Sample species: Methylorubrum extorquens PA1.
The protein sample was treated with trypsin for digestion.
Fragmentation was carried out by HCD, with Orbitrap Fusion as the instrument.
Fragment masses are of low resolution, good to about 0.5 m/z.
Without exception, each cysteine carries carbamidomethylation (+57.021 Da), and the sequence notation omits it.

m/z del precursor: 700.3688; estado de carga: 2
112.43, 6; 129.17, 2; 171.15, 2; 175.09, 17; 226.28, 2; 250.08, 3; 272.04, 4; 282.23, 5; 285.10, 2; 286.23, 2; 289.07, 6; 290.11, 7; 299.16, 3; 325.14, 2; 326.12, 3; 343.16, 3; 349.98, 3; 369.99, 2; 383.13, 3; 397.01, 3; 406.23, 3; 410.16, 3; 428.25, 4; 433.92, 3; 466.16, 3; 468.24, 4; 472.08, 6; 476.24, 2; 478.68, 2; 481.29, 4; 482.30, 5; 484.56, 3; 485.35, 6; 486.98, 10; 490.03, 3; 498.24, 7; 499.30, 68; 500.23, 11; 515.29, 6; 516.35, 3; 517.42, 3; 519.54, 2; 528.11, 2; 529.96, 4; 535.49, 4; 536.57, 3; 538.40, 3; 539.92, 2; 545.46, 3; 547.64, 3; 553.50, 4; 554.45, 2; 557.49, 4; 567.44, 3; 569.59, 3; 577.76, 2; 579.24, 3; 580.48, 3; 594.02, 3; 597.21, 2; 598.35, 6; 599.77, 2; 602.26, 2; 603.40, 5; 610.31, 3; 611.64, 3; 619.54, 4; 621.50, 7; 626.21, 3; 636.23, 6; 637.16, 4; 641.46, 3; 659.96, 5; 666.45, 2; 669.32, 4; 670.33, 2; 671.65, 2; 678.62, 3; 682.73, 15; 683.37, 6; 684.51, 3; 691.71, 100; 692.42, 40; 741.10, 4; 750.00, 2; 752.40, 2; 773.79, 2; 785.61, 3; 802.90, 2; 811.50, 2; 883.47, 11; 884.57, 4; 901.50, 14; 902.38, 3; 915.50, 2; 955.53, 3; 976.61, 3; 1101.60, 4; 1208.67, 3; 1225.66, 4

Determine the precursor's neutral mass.
The neutral mass is 1398.723 Da, from (m/z − 1.00728) × 2.

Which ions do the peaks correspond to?
- y1, 175.09
- b3-NH3, 282.23
- b3, 299.16
- b4-H2O, 410.16
- b4, 428.25
- b5-NH3, 468.24
- y4-H2O, 481.29
- y4-NH3, 482.30
- b5, 485.35
- y9^2, 486.98
- y4, 499.30
- y4 M+1, 500.23
- b6, 598.35
- y6-H2O, 683.37
- parent-H2O^2, 691.71
- b9-H2O, 883.47
- b9, 901.50
- b9 M+1, 902.38
- y8, 915.50
- y9-NH3, 955.53
- y10, 1101.60
- b12-NH3, 1208.67
- b12, 1225.66

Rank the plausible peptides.
QAVEGLTSDPARR
Confidence: high
Other possibilities: nothing close